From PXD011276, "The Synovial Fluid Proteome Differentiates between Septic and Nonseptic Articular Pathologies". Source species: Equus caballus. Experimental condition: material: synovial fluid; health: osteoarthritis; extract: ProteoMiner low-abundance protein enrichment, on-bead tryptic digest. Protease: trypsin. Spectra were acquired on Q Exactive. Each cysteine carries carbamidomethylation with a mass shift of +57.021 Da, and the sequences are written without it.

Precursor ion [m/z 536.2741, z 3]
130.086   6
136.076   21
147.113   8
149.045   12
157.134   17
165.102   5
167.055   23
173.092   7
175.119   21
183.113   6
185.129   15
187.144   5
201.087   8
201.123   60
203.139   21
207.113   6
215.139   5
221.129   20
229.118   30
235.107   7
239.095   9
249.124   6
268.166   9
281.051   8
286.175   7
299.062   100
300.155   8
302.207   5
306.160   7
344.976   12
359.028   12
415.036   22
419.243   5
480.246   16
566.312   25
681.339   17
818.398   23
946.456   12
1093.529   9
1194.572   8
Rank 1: VEALTFQHDFLMR
Estimated probability: 0.99
Also possible: nothing close
Modified residues: none | Theoretical neutral mass: 1605.7973 Da | Matched intensity: 39% | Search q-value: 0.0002
Peak identities: 201.123 = a2 | 229.118 = b2 | 566.312 = y4 | 818.398 = y6 | 175.119 = y1 | 681.339 = y5 | 946.456 = y7 | 268.166 = internal ALT-H2O | 1093.529 = y8 | 1194.572 = y9 | 300.155 = b3 | 306.160 = y2 | 286.175 = internal ALT | 419.243 = y3